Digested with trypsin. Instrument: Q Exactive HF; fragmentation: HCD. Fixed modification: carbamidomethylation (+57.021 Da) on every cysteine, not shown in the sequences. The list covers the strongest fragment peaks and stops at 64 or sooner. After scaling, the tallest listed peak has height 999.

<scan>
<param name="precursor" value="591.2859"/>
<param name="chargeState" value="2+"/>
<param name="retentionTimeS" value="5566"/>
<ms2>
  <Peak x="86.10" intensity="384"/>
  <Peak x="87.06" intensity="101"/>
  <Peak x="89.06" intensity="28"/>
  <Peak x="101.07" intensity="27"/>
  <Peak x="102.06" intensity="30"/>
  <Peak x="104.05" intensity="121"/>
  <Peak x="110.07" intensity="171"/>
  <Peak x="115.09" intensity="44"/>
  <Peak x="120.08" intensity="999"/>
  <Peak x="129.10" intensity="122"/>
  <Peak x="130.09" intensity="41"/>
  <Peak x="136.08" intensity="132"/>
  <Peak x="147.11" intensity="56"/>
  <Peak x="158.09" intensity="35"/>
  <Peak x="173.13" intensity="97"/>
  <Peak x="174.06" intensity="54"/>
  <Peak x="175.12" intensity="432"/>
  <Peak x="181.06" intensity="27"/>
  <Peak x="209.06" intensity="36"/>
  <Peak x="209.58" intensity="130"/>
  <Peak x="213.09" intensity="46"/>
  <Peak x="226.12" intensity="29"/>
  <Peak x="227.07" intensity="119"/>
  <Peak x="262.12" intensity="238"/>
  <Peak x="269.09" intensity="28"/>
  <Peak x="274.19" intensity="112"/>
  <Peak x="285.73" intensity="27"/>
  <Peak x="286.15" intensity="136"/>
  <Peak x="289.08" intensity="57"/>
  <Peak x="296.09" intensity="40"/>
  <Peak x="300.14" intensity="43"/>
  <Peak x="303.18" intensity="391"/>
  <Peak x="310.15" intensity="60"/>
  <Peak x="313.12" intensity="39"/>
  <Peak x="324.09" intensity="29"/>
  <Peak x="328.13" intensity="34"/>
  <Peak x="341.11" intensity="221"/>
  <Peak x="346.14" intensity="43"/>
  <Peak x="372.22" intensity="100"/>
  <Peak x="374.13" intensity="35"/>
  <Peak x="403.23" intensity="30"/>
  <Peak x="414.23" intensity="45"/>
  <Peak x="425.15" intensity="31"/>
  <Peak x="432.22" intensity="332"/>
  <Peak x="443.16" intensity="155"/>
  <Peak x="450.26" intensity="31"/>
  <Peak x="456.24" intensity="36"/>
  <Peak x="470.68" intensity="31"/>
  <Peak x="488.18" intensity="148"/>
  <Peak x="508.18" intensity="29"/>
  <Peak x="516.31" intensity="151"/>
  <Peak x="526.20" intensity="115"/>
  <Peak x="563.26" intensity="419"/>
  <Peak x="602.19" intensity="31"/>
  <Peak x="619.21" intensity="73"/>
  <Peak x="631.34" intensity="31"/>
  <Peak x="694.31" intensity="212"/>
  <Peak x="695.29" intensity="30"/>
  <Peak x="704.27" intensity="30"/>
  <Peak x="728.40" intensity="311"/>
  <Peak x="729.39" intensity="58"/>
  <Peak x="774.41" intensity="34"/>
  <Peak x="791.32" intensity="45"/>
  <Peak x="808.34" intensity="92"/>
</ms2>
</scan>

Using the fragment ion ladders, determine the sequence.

The precursor ion at m/z 591.2859 carries charge 2+, so its neutral mass is 1180.557 Da.

y ladder, starting at 19.018 for water plus a proton, read from the C-terminus:
y1 175.12: +156.10 = R
y2 274.19: +99.07 = V
y3 403.23: +129.04 = E
y4 516.31: +113.08 = L/I
y5 631.34: +115.03 = D
y6 728.40: +97.06 = P
MH+ - last y ion: 453.16 = an unassigned stretch

b-ion series, N-terminus onward, starting at 1.007 (a proton):
b? 227.07: +226.06 = an unassigned stretch
b? 341.11: +114.04 = N

Between the cleavages of b 341.11 and y 728.40, by the precursor mass: 113.06 = L/I

That gives [226.06]NLPDLEVR; these steps do not settle the rest. L is written for L/I.

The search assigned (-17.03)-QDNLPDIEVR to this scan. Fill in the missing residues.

(-17.03)-QD weighs 226.059, for the gap of 226.06.
The whole peptide comes to 1180.572 Da, against 1180.557 measured.

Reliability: good
Labelled peaks:
175.12,y1 +R
274.19,y2 +V
403.23,y3 +E
516.31,y4 +I
631.34,y5 +D
728.40,y6 +P
227.07,b2 +(-17.03)-QD
341.11,b3 +N
158.09,y1-NH3
209.06,b2-H2O
324.09,b3-NH3
313.12,a3
86.10,immonium L/I
87.06,immonium N
101.07,immonium Q
102.06,immonium E